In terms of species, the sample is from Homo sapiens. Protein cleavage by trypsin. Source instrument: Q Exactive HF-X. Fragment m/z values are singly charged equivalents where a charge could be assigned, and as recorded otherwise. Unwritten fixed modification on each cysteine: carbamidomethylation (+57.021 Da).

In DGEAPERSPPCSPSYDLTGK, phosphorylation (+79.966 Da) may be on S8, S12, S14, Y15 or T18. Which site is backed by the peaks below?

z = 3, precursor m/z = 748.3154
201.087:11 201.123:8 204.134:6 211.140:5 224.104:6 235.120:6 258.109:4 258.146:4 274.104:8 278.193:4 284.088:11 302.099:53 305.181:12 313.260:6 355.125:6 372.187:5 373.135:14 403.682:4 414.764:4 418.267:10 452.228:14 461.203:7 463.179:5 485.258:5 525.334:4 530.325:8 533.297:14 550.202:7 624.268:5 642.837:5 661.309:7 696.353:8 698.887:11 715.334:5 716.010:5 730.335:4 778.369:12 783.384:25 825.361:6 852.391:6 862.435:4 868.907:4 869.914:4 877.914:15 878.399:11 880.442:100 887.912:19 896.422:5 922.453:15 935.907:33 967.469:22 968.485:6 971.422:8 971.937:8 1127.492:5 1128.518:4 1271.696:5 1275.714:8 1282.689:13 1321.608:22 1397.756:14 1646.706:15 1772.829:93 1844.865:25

S8 is the modified position, so the peptide reads DGEAPERS[Phospho]PPCSPSYDLTGK. Checked against y12++ at 661.309, y9 at 967.469 and y12 at 1321.608: S8 fits, no fit for S12. Putting the modification on S8 matches y7 at 783.384, y8 at 880.442 and y9 at 967.469; putting it on S14 does not. Ion(s) y7 at 783.384, y8 at 880.442 and y9 at 967.469: match for S8, no match for Y15.

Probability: 0.99
Peak labels: [(204.134, "y2"), (305.181, "y3"), (418.267, "y4"), (533.297, "y5"), (696.353, "y6"), (783.384, "y7"), (880.442, "y8"), (967.469, "y9"), (1127.492, "y10"), (1321.608, "y12"), (661.309, "y12++"), (935.907, "y16++"), (971.422, "y17++"), (302.099, "b3"), (373.135, "b4"), (201.123, "y4-NH3++"), (258.146, "y5-H2O++"), (862.435, "y8-H2O"), (1772.829, "y16-H3PO4"), (284.088, "b3-H2O"), (355.125, "b4-H2O"), (461.203, "b9-H3PO4++"), (550.202, "b10-NH3++"), (274.104, "a3"), (201.087, "int EA"), (258.109, "int GEA"), (463.179, "int PSYD")]